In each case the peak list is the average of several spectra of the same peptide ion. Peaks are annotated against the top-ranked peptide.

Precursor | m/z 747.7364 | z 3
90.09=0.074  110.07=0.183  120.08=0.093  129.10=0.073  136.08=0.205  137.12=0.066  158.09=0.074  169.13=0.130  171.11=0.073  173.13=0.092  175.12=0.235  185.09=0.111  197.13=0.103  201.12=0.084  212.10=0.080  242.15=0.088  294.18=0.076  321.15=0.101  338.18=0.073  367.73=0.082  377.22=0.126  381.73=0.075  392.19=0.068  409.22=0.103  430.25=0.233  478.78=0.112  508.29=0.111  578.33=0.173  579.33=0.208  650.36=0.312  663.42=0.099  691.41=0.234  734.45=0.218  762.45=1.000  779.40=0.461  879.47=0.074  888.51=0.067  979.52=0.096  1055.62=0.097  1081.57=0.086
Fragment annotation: 175.12 [y1 +R], 338.18 [y2 +Y], 409.22 [y3 +A], 508.29 [y4 +V], 579.33 [y5 +A], 650.36 [y6 +A], 779.40 [y7 +E], 979.52 [y9 +TV], 158.09 [y1-NH3], 321.15 [y2-NH3], 392.19 [y3-NH3], 242.15 [int. AAV], 294.18 [int. PPV], 136.08 [immonium Y]
Top hit: (+58.01)-AIVMPNLAPPVTTVEAAVAYR
Confidence: strong
Mods: carboxymethylation on the N-terminus | Molecular formula: C101H165N25O30S | Calculated mass: 2240.1875 Da | Intensity explained: 37% | Bonds covered: 8 of 20 | From protein: Dihydroorotase (pyrC, P05020) | Protein positions: 40-60 | Organism: Escherichia coli | Order not fixed by the main ion series: A1-T12, T13-V14

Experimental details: Organism: Escherichia coli. The method of fragmentation was HCD.